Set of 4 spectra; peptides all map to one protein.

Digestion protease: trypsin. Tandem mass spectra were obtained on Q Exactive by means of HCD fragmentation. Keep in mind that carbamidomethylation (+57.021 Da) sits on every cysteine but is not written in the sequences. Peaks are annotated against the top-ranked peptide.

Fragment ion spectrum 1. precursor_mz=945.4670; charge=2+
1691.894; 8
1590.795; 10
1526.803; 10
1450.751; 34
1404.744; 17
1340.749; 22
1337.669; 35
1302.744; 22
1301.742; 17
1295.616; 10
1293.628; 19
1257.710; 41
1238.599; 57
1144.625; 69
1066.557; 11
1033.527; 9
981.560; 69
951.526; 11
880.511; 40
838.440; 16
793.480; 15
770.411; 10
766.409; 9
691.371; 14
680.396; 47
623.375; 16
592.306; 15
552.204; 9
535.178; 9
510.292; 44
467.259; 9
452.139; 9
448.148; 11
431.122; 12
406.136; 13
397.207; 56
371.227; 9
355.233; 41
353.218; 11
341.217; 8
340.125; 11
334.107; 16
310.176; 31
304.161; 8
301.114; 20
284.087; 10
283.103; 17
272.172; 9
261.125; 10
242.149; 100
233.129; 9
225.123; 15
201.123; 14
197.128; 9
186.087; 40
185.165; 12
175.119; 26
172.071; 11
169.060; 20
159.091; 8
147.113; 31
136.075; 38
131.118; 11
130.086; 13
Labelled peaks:
130.086,y1-NH3
136.075,imm(Y)
147.113,y1
169.060,b2-NH3
172.071,internal-NG
186.087,b2
201.123,internal-SL
261.125,internal-M(ox)L
283.103,b3-NH3
301.114,internal-NGE
310.176,y2
334.107,internal-GEM(ox)
340.125,b4-NH3
371.227,internal-SLGL
397.207,y3
448.148,internal-NGEM(ox)
510.292,y4
623.375,y5
680.396,y6
793.480,y7
880.511,y8
981.560,y9
1144.625,y10
1257.710,y11
1340.749,y12-CH4SO
1404.744,y12
1526.803,y14-CH4SO
1590.795,y14
Ranking: {"GQNGEM(ox)LYTSLGLLSYK": "firm"}

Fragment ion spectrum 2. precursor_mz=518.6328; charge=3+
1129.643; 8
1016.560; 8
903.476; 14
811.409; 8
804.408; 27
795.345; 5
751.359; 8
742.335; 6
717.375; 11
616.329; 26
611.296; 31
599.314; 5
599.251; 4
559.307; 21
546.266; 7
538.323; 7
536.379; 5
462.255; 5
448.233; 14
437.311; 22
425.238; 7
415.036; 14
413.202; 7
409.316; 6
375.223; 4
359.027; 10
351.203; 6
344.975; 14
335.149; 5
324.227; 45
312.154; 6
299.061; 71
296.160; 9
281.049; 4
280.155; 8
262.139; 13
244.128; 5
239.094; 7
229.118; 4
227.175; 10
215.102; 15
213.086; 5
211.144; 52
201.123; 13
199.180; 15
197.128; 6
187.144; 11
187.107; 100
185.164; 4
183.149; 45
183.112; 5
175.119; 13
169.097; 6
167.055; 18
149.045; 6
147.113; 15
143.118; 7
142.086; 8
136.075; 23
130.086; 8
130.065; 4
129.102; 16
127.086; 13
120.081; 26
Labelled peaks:
129.102,y1-H2O
130.086,y1-NH3
147.113,y1
187.107,a2
215.102,b2
244.128,y2-H2O
262.139,y2
280.155,y5++
312.154,b3
324.227,internal-PII
375.223,y3
413.202,internal-PSLD
425.238,b4
437.311,internal-PIII
462.255,y4
536.379,internal-PIIIV
538.323,b5
559.307,y5
616.329,y6
717.375,y7
804.408,y8
903.476,y9
1016.560,y10
1129.643,y11
Ranking: {"DVPIIIVSTGPSLDK": "firm"}

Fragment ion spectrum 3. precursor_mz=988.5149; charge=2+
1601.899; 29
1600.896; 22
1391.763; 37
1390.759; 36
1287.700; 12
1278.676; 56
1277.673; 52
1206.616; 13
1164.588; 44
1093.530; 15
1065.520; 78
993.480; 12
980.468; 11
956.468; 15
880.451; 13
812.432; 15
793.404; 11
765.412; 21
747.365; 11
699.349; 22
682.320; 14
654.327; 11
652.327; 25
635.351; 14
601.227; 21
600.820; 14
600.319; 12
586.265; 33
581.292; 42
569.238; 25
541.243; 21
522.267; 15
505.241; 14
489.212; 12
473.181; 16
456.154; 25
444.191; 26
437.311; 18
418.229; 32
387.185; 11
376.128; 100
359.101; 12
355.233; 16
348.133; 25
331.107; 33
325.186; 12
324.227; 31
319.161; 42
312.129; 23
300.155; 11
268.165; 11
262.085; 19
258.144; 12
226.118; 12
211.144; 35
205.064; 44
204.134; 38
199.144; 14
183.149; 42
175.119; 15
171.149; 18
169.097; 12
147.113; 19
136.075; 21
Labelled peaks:
136.075,imm(Y)
147.113,y1
183.149,internal-PI-CO
204.134,y2
205.064,b2
211.144,internal-PI
262.085,b3
300.155,internal-DLA
312.129,b4-CH4SO
319.161,y3
324.227,internal-PII
325.186,internal-NPI
348.133,a4
359.101,b4-NH3
376.128,b4
418.229,y4
437.311,internal-PIIL
456.154,b5-NH3
473.181,b5
522.267,b6-CH4SO
569.238,b6-NH3
581.292,y5
586.265,b6
635.351,b7-CH4SO
652.327,y6
682.320,b7-NH3
699.349,b7
765.412,y7
812.432,b8
1065.520,y10
1164.588,y11
1277.673,y12
1278.676,y12 isotope
1390.759,y13
1391.763,y13 isotope
1600.896,y15
1601.899,y15 isotope
Ranking: {"M(ox)GGNPIILVGQDLAYVDGK": "firm"}

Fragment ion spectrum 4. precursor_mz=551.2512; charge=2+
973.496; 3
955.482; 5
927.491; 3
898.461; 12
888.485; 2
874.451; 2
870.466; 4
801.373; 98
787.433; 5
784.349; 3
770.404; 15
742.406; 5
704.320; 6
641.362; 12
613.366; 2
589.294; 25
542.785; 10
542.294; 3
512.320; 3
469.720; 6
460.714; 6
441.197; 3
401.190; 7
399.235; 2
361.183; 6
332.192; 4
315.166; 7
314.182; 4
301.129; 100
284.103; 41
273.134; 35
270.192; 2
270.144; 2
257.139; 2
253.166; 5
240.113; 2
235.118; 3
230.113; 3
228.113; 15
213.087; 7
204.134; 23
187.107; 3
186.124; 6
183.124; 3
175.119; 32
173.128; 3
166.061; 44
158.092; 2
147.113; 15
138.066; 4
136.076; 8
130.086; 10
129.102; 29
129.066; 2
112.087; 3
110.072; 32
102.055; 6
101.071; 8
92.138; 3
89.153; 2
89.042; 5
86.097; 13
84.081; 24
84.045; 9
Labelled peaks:
84.045,imm(E-H2O)
102.055,imm(E)
110.072,imm(H)
112.087,imm(R-NH3)
136.076,imm(Y)
158.092,y1-NH3
175.119,y1
213.087,internal-PD
235.118,internal-HP
273.134,a2
301.129,b2
361.183,y3
401.190,y7++
441.197,internal-PDVE
460.714,y8-H2O++
469.720,y8++
589.294,y5
704.320,y6
784.349,y7-NH3
801.373,y7
Ranking: {"YHPDVEADR": "firm"}

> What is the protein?
6-hydroxymethylpterin diphosphokinase MptE-like domain-containing protein (Cthe_2233, A3DHK6, Acetivibrio thermocellus).

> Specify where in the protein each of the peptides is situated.
YHPDVEADR (63-71), DVPIIIVSTGPSLDK (226-240), MGGNPIILVGQDLAYVDGK (348-366), GQNGEMLYTSLGLLSYK (390-406).

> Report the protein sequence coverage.
Coverage by residue: 60 of 470 (13%).